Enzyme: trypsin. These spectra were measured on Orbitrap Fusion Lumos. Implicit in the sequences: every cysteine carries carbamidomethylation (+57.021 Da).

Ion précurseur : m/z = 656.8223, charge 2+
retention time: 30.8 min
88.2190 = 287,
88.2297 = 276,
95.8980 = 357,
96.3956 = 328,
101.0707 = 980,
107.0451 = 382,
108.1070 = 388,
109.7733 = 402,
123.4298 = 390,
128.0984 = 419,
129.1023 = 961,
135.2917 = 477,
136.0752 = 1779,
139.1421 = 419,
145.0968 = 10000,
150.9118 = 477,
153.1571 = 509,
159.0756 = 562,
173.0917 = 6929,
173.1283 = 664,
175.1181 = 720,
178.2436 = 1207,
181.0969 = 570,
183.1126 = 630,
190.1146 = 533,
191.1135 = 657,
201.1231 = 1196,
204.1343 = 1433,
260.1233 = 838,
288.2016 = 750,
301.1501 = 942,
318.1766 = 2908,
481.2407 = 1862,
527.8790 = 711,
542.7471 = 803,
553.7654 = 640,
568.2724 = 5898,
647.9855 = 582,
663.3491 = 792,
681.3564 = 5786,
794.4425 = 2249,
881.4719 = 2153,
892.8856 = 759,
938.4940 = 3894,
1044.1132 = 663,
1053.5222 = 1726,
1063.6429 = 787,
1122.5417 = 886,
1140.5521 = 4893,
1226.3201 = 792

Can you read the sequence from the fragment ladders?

Converting the precursor at m/z 656.8223 (2+) to neutral mass gives 1311.630 Da.

y fragments, read from the C-terminus, starting with one water and one proton (19.018):
y2 204.1343: +185.1165 = possibly G + K
y3 318.1766: +114.0423 = N
y4 481.2407: +163.0641 = Y
y5 568.2724: +87.0317 = S
y6 681.3564: +113.0840 = L/I
y7 794.4425: +113.0861 = L/I
y8 881.4719: +87.0294 = S
y9 938.4940: +57.0221 = G
y10 1053.5222: +115.0282 = D
y11 1140.5521: +87.0299 = S
Delta (MH+ - last y): 172.09 = possibly A + T

Take a proton (1.007) as the start and read the b series from the N-terminus:
b2 173.0917: +172.0844 = possibly A + T
b3 260.1233: +87.0316 = S

What the steps support is [172.0844]SDGSLLSYN[185.1165]; they leave the rest open. L stands for leucine or isoleucine, which have the same mass.

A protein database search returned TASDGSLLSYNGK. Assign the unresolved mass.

Gap 172.0844 -> TA (172.085)
Gap 185.1165 -> GK (185.116)
Total: 1311.631 Da calculated, 1311.630 Da from the precursor.

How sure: confident
Labelled peaks: 129.10 y1-H2O | 136.08 Y immonium | 145.10 a2 | 159.08 int. AS | 173.09 b2 | 173.13 int. SL-CO | 183.11 int. SL-H2O | 201.12 int. SL | 204.13 y2 | 260.12 b3 | 301.15 y3-NH3 | 318.18 y3 | 481.24 y4 | 568.27 y5 | 663.35 y6-H2O | 681.36 y6 | 794.44 y7 | 881.47 y8 | 938.49 y9 | 1053.52 y10 | 1122.54 y11-H2O | 1140.55 y11